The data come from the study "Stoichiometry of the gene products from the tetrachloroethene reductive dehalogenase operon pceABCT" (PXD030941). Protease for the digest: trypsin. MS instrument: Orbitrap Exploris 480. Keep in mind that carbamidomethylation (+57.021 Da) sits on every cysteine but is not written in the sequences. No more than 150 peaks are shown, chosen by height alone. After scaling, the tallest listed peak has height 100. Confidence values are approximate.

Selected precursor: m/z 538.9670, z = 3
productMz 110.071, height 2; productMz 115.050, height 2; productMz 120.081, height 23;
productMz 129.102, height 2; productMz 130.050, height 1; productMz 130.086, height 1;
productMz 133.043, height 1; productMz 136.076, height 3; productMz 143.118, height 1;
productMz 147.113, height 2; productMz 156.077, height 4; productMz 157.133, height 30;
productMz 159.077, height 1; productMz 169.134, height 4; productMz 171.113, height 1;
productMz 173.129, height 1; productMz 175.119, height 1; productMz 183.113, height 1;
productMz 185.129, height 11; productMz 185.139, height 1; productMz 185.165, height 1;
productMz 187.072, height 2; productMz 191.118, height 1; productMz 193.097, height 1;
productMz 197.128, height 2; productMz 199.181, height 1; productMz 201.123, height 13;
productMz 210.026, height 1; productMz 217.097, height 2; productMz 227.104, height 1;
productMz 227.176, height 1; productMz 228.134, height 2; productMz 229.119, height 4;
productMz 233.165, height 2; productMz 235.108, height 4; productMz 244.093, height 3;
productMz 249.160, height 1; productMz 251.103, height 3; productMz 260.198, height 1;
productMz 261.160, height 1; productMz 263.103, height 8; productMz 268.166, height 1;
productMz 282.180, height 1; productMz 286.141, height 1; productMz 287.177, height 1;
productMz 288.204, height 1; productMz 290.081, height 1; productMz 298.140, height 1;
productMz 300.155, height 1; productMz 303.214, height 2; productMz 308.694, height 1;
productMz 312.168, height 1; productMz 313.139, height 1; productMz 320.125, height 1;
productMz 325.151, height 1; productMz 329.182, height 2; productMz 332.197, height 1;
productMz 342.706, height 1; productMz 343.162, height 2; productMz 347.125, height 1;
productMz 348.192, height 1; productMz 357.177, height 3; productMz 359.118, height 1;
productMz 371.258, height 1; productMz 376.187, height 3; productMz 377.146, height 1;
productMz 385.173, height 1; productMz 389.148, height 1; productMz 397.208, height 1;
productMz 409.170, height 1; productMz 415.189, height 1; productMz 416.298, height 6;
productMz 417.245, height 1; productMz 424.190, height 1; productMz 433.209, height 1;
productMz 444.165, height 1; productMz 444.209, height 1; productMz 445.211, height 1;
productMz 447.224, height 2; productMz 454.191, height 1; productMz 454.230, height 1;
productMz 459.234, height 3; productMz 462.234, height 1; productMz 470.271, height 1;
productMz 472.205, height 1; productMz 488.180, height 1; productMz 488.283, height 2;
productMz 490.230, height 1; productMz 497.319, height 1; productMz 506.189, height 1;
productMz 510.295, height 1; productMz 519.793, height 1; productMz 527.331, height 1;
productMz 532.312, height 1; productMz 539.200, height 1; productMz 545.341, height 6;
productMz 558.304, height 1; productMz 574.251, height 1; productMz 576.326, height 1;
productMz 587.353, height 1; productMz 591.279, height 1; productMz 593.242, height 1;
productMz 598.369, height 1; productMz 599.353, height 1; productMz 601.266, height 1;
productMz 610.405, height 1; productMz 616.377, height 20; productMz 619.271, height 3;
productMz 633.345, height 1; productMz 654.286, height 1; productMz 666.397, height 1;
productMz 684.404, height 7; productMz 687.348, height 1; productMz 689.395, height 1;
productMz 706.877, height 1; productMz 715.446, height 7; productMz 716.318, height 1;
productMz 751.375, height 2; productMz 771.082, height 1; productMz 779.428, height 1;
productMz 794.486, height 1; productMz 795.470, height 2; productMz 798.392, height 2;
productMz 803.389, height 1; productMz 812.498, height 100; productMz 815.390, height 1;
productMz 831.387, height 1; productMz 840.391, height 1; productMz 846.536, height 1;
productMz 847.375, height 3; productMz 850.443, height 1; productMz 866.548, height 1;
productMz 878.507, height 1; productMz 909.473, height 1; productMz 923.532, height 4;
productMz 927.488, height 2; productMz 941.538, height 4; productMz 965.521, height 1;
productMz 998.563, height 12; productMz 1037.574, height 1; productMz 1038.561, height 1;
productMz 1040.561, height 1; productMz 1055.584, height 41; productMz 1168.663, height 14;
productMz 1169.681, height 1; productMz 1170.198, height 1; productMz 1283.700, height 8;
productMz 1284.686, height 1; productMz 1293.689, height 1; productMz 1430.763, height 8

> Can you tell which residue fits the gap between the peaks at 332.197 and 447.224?
Gap of 115.027 observed, consistent with residue mass 115.027 for aspartate (D).

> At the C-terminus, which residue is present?
Lysine [K].

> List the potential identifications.
- ALFDLGGEPVAEIRK (0.99)

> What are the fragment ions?
- 147.113: y1
- 303.214: y2
- 416.298: y3
- 545.341: y4
- 616.377: y5
- 308.694: y5 2+
- 715.446: y6
- 812.498: y7
- 941.538: y8
- 998.563: y9
- 1055.584: y10
- 1168.663: y11
- 1283.700: y12
- 1430.763: y13
- 185.129: b2
- 332.197: b3
- 447.224: b4
- 803.389: b8
- 129.102: y1-H2O
- 130.086: y1-NH3
- 527.331: y4-H2O
- 598.369: y5-H2O
- 599.353: y5-NH3
- 794.486: y7-H2O
- 795.470: y7-NH3
- 923.532: y8-H2O
- 1037.574: y10-H2O
- 1038.561: y10-NH3
- 576.326: y11-NH3 2+
- 633.345: y12-H2O 2+
- 706.877: y13-H2O 2+
- 157.133: a2
- 115.050: GG internal
- 143.118: LG-CO internal
- 159.077: GE-CO internal
- 169.134: PV-CO internal
- 171.113: LG internal
- 187.072: GE internal
- 197.128: PV internal
- 201.123: DL-CO internal
- 227.104: EP internal
- 228.134: LGG internal
- 229.119: DL internal
- 233.165: LF-CO internal
- 235.108: FD-CO internal
- 244.093: GGE internal
- 261.160: LF internal
- 263.103: FD internal
- 268.166: PVA internal
- 286.141: DLG internal
- 300.155: VAE internal
- 343.162: DLGG internal
- 357.177: LGGE internal
- 376.187: LFD internal
- 397.208: EPVA internal
- 433.209: FDLG internal
- 470.271: AEIR internal
- 510.295: PVAEI internal
- 666.397: PVAEIR internal
- 120.081: immonium F

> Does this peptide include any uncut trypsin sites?
1 missed: after R14.